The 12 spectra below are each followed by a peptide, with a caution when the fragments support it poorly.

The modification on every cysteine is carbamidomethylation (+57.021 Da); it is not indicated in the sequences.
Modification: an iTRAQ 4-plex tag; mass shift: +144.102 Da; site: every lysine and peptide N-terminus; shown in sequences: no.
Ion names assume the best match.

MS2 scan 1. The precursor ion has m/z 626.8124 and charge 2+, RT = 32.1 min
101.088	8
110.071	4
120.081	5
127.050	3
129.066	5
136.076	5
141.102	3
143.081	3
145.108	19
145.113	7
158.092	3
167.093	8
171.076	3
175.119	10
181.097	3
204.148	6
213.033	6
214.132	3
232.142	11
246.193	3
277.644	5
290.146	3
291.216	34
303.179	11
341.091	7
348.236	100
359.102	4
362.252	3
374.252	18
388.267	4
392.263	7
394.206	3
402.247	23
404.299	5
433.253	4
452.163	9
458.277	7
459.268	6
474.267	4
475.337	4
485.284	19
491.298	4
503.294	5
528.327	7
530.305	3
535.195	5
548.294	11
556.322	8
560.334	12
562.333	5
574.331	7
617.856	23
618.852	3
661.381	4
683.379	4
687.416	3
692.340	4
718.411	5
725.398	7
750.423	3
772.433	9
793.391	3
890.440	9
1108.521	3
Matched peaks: 145.108 -> intact tag; 158.092 -> y1-NH3; 175.119 -> y1; 204.148 -> a1; 232.142 -> b1; 290.146 -> y2; 474.267 -> y4; 692.340 -> y6; 793.391 -> y7; 890.440 -> y8
Best candidate: SMPTSMALDR, good
Precursor error: +2.3 ppm
Neutral mass: 1251.610 Da

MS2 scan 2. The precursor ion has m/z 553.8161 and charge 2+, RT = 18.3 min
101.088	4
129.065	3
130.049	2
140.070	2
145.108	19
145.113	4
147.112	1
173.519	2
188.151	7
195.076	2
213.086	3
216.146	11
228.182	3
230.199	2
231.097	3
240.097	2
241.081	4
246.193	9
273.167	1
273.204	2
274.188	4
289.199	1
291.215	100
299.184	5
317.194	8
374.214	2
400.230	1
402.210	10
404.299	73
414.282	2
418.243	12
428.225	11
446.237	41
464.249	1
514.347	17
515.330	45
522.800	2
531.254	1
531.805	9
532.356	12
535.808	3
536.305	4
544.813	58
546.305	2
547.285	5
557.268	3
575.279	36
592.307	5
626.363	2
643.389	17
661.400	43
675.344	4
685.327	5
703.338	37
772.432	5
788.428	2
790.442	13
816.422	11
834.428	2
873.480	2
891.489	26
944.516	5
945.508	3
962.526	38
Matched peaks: 145.108 -> intact tag; 188.151 -> a1; 213.086 -> TE-H2O internal; 216.146 -> b1; 231.097 -> TE internal; 273.204 -> y1-H2O; 274.188 -> y1-NH3; 289.199 -> a2; 291.215 -> y1; 299.184 -> b2-H2O; 317.194 -> b2; 404.299 -> y2; 418.243 -> a3; 428.225 -> b3-H2O; 446.237 -> b3; 514.347 -> y3-H2O; 515.330 -> y3-NH3; 532.356 -> y3; 544.813 -> prec-H2O²⁺; 547.285 -> a4; 557.268 -> b4-H2O; 575.279 -> b4; 643.389 -> y4-H2O; 661.400 -> y4; 675.344 -> a5; 685.327 -> b5-H2O; 703.338 -> b5; 772.432 -> y5-H2O; 788.428 -> a6; 790.442 -> y5; 816.422 -> b6; 873.480 -> y6-H2O; 891.489 -> y6
Best candidate: ATEEQLK, firm
Precursor error: -4.2 ppm
Neutral mass: 1105.618 Da

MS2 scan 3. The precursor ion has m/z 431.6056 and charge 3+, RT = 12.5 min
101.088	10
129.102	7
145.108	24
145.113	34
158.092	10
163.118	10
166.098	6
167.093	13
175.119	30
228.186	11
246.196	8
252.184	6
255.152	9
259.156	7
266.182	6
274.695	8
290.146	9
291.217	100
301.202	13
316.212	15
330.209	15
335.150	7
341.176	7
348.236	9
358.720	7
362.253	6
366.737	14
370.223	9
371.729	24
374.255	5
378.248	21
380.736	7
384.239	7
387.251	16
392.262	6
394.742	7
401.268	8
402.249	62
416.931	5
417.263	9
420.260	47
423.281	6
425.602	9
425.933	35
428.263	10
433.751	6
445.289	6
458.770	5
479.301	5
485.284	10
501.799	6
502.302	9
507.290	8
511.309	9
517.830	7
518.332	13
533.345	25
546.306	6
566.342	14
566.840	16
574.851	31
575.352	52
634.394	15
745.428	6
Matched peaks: 259.156 -> b1; 266.182 -> b2²⁺; 291.217 -> y1; 330.209 -> b3²⁺; 371.729 -> b4-H2O²⁺; 380.736 -> b4²⁺; 401.268 -> KQ internal; 402.249 -> y2-H2O; 420.260 -> y2; 425.602 -> prec-H2O³⁺; 425.933 -> prec-NH3³⁺; 501.799 -> b6²⁺; 517.830 -> y6²⁺; 533.345 -> y3; 634.394 -> y4; 745.428 -> y5-NH3
Best candidate: NKQTLEK, good
Precursor error: +9.6 ppm
Neutral mass: 1291.795 Da

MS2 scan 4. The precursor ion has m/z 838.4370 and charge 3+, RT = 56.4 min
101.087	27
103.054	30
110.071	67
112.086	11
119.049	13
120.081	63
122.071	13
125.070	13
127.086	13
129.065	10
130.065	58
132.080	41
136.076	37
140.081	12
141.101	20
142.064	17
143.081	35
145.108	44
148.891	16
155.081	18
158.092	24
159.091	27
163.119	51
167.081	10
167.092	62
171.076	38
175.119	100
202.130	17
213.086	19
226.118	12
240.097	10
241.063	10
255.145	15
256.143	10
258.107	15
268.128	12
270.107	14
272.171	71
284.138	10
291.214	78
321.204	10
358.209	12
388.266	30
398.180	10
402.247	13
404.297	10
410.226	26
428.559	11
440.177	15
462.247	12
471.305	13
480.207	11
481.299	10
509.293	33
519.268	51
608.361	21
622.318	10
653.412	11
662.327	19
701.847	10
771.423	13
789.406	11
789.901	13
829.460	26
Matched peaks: 110.071 -> Imm-H; 112.086 -> Imm-R-NH3; 136.076 -> Imm-Y; 145.108 -> intact tag; 158.092 -> y1-NH3; 159.091 -> Imm-W; 175.119 -> y1; 255.145 -> y4-NH3²⁺; 398.180 -> PWN internal; 410.226 -> b2; 481.299 -> a3; 509.293 -> b3; 608.361 -> b4; 701.847 -> y12²⁺; 771.423 -> b5
Best candidate: QHVVYGPWNLPQSSYSHLTR, good
Precursor error: +6.3 ppm
Neutral mass: 2512.289 Da

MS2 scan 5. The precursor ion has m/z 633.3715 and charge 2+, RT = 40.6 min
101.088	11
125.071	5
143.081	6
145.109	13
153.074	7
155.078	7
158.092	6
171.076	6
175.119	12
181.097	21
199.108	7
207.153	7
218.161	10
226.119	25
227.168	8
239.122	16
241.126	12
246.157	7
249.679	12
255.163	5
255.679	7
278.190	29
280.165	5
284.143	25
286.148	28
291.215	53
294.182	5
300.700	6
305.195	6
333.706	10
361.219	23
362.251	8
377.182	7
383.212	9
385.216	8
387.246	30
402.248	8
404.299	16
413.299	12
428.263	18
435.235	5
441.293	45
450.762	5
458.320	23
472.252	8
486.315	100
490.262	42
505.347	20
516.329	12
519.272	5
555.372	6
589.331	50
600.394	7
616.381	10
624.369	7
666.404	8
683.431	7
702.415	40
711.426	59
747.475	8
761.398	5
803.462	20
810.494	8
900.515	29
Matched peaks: 145.109 -> intact tag; 218.161 -> a1; 246.157 -> b1; 291.215 -> y1; 404.299 -> y2; 505.347 -> y3; 519.272 -> b3; 616.381 -> y4-H2O; 624.369 -> prec-H2O²⁺; 747.475 -> y5; 761.398 -> b5
Best candidate: TICIETIK, good
Precursor error: -1.6 ppm
Neutral mass: 1264.728 Da

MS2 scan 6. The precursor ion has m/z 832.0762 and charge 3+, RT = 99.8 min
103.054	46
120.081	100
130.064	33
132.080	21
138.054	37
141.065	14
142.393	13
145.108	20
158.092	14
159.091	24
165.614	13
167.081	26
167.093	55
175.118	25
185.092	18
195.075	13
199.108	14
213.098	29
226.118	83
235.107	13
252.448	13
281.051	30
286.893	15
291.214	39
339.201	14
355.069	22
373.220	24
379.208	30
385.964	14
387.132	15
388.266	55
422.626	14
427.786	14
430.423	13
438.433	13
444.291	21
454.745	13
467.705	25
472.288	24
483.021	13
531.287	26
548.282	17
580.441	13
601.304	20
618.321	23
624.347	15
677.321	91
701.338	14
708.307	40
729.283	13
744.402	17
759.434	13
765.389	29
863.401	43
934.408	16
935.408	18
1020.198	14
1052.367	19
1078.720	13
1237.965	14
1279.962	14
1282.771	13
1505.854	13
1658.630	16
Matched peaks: 120.081 -> Imm-F; 145.108 -> intact tag; 158.092 -> y1-NH3; 159.091 -> Imm-W; 175.118 -> y1; 339.201 -> PQI internal; 467.705 -> y8²⁺; 548.282 -> b5; 677.321 -> b6; 708.307 -> y6; 863.401 -> b7; 934.408 -> y8; 935.408 -> y8 M+1
Best candidate: TTSGGEWPQILVFPEGTCTNR, good
Precursor error: -0.5 ppm
Neutral mass: 2493.207 Da

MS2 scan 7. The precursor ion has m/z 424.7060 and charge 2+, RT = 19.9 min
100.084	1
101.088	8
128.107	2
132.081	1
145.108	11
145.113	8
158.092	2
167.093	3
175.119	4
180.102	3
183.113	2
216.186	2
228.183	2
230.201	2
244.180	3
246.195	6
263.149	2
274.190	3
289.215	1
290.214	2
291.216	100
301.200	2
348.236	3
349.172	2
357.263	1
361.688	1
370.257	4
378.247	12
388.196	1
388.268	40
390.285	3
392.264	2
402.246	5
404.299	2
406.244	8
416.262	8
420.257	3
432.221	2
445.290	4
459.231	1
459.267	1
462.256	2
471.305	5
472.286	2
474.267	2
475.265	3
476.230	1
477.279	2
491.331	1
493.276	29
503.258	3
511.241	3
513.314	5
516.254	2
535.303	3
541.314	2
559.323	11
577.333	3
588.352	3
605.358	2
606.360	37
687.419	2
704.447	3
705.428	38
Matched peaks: -
Best candidate: no reliable match
Neutral mass: 847.397 Da

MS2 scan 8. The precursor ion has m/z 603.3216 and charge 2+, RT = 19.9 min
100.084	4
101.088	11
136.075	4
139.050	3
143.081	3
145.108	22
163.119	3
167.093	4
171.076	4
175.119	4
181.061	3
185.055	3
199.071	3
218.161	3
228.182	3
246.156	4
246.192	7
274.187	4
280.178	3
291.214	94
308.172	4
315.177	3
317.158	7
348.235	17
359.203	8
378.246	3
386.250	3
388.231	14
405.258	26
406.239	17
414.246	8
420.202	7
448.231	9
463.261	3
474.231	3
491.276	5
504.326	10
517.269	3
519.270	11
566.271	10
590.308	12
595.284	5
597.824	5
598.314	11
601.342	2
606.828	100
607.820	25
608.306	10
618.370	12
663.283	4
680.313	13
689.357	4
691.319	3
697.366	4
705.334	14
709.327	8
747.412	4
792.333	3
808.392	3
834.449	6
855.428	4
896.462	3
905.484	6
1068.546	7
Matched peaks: -
Best candidate: no reliable match
Neutral mass: 1204.629 Da

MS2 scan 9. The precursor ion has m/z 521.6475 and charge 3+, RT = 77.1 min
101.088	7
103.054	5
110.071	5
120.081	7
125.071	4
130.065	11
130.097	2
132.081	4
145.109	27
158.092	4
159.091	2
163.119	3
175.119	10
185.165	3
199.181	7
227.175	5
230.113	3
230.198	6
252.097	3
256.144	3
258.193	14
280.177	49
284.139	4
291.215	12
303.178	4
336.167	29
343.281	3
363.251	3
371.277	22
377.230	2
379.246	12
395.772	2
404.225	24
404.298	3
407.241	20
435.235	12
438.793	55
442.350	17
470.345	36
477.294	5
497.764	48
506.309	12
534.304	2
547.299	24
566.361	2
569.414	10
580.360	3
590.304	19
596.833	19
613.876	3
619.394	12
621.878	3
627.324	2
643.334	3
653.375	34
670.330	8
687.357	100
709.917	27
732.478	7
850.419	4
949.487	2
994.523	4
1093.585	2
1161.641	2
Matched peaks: -
Best candidate: no reliable match
Neutral mass: 1561.921 Da

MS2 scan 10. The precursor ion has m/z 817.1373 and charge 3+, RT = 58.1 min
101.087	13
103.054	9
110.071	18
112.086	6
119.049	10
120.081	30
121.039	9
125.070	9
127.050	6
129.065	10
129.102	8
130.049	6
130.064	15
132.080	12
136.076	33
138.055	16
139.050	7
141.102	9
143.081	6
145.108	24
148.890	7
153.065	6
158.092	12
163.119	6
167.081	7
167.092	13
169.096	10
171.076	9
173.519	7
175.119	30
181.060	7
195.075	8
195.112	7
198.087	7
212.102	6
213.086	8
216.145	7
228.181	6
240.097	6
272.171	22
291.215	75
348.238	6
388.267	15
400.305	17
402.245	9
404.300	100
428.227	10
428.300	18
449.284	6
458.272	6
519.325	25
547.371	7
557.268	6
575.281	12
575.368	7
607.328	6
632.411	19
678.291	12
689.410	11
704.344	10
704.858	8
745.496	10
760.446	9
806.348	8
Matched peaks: -
Best candidate: none found
Neutral mass: 2448.390 Da

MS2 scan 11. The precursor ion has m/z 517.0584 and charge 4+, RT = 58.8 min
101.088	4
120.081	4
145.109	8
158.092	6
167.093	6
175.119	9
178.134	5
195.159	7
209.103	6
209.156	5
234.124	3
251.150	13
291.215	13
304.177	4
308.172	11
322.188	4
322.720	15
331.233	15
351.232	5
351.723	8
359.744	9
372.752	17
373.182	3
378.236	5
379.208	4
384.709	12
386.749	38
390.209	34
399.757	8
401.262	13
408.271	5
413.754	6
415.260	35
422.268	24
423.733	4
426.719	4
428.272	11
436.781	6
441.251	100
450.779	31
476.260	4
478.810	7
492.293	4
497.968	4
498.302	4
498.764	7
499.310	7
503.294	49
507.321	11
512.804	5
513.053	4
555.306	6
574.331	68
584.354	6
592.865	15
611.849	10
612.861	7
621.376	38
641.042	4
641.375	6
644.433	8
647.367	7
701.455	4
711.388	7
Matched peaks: -
Best candidate: unknown
Neutral mass: 2064.204 Da

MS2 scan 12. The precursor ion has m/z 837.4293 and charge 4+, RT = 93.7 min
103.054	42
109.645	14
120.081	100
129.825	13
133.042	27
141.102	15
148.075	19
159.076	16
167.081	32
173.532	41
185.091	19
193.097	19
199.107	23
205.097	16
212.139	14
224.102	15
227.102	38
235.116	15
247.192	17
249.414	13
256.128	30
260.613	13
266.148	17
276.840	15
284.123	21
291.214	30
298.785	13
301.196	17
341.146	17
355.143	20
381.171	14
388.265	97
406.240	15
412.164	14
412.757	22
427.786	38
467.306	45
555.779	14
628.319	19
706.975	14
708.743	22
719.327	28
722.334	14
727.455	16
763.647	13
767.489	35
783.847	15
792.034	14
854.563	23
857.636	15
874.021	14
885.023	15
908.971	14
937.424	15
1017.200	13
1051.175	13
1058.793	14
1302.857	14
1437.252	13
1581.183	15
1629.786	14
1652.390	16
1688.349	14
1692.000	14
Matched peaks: -
Best candidate: unassigned
Neutral mass: 3345.688 Da

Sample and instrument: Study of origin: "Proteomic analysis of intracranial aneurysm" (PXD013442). The sample derives from Homo sapiens. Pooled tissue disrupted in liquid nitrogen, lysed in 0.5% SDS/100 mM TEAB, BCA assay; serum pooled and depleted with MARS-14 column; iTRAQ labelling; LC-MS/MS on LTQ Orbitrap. The sample: material: brain vessel tissue; groups in itraq mix: control and three intracranial aneurysm subgroups (pooled). The peptides come from proteins digested with trypsin. Instrument and fragmentation method: LTQ Orbitrap, HCD.